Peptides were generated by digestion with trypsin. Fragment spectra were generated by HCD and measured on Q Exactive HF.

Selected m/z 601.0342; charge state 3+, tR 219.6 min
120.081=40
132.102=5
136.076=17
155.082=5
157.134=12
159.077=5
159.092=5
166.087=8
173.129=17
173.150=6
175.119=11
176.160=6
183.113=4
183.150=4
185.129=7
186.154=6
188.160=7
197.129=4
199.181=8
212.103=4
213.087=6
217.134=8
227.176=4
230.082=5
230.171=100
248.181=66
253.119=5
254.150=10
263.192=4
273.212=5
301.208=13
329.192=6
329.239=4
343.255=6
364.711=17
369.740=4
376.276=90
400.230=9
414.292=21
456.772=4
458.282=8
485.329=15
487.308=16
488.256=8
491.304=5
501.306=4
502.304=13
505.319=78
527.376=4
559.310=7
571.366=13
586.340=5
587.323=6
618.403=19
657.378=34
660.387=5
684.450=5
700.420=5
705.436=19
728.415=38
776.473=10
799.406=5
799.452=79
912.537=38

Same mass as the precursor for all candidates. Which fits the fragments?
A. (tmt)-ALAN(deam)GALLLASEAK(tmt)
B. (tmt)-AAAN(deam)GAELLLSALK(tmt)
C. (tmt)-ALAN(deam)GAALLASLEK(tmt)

C
The b and y ions that match come to 6 for A, 2 for B and 12 for C.

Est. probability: 95%
Fragment matches: LA-CO internal (157.134); AS internal (159.077); LA internal (185.129); LL-CO internal (199.181); LL internal (227.176); intact tag (230.171); a1 (273.212); b1 (301.208); y1 (376.276); b2 (414.292); b3 (485.329); y2-H2O (487.308); y2 (505.319); y3 (618.403); b5 (657.378); a6 (700.420); y4 (705.436); b6 (728.415); y5 (776.473); b7 (799.452); b8 (912.537)